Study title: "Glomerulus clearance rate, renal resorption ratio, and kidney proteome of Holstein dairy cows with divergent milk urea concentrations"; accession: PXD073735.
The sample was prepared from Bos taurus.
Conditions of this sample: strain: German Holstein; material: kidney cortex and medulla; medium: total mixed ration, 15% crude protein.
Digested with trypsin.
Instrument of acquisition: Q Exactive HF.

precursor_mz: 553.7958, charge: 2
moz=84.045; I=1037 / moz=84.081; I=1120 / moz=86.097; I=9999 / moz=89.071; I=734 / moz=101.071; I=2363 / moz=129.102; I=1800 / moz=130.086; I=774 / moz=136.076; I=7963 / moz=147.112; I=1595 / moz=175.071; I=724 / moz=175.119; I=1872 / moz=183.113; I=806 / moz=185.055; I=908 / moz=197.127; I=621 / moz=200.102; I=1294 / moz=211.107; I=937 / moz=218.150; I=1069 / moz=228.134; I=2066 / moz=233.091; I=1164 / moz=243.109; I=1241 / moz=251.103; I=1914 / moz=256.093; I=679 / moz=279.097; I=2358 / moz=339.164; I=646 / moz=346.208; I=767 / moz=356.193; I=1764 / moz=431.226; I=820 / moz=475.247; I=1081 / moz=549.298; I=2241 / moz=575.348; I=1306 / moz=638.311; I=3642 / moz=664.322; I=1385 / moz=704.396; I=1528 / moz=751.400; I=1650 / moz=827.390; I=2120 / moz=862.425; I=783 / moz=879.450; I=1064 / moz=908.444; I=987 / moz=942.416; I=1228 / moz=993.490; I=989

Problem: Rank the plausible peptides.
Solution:
1) INQLYEQAK | 99%

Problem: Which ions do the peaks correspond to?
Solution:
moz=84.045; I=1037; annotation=immonium E-H2O / moz=84.081; I=1120; annotation=immonium K-NH3 / moz=86.097; I=9999; annotation=immonium L/I / moz=89.071; I=734; annotation=unassigned / moz=101.071; I=2363; annotation=immonium Q / moz=129.102; I=1800; annotation=y1-H2O+ / moz=130.086; I=774; annotation=y1-NH3+ / moz=136.076; I=7963; annotation=immonium Y / moz=147.112; I=1595; annotation=y1+ / moz=175.071; I=724; annotation=unassigned / moz=175.119; I=1872; annotation=unassigned / moz=183.113; I=806; annotation=unassigned / moz=185.055; I=908; annotation=unassigned / moz=197.127; I=621; annotation=unassigned / moz=200.102; I=1294; annotation=internal QA / moz=211.107; I=937; annotation=b2-NH3+ / moz=218.150; I=1069; annotation=y2+ / moz=228.134; I=2066; annotation=b2+ / moz=233.091; I=1164; annotation=unassigned / moz=243.109; I=1241; annotation=internal NQ / moz=251.103; I=1914; annotation=unassigned / moz=256.093; I=679; annotation=unassigned / moz=279.097; I=2358; annotation=unassigned / moz=339.164; I=646; annotation=b3-NH3+ / moz=346.208; I=767; annotation=y3+ / moz=356.193; I=1764; annotation=b3+ / moz=431.226; I=820; annotation=y7-H2O++ / moz=475.247; I=1081; annotation=y4+ / moz=549.298; I=2241; annotation=unassigned / moz=575.348; I=1306; annotation=unassigned / moz=638.311; I=3642; annotation=y5+ / moz=664.322; I=1385; annotation=unassigned / moz=704.396; I=1528; annotation=unassigned / moz=751.400; I=1650; annotation=y6+ / moz=827.390; I=2120; annotation=unassigned / moz=862.425; I=783; annotation=y7-NH3+ / moz=879.450; I=1064; annotation=y7+ / moz=908.444; I=987; annotation=unassigned / moz=942.416; I=1228; annotation=unassigned / moz=993.490; I=989; annotation=y8+
Probably co-isolated: YDYDSSTVR [z=2] - y1+ 175.119, b2+ 279.097, y5+ 549.298, y6+ 664.322, y7+ 827.390, y8+ 942.416